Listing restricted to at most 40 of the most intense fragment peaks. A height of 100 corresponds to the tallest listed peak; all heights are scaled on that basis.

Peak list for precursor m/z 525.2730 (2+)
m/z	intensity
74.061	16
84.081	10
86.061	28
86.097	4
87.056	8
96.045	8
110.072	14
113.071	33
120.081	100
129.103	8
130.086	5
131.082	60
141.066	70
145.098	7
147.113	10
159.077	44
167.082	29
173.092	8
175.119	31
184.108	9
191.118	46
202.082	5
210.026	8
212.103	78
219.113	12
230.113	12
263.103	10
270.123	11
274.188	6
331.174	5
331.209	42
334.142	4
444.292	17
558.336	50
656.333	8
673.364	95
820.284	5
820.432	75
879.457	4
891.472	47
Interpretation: GTAFDNLGVR
Certainty: 0.99
PTMs: none
Elemental formula: C45H72N14O15
Calculated mass: 1048.5302 Da
Precursor error: +1.2 ppm
Cleavages seen: 8 of 9
Protein: Uncharacterized protein (LtaPh_2108900, A0A640KGJ5)
Location: 51-60
Neutral mass: 1048.531 Da
Stretches of unproven order: G1-T2
Interpreted peaks:
* 74.061 = Imm-T
* 86.097 = Imm-L/I
* 87.056 = Imm-N
* 120.081 = Imm-F
* 131.082 = a2
* 141.066 = b2-18
* 145.098 = int. TA-28
* 159.077 = b2
* 173.092 = int. TA
* 175.119 = y1
* 191.118 = int. AF-28
* 212.103 = b3-18
* 219.113 = int. AF
* 230.113 = b3
* 263.103 = int. FD
* 274.188 = y2
* 331.209 = y3
* 334.142 = int. AFD
* 444.292 = y4
* 558.336 = y5
* 656.333 = y6-17
* 673.364 = y6
* 820.432 = y7
* 891.472 = y8

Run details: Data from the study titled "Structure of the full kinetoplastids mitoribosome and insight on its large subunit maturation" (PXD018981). The study covers Leishmania tarentolae and Trypanosoma cruzi cruzi. Protease used: trypsin. Spectra from Q Exactive.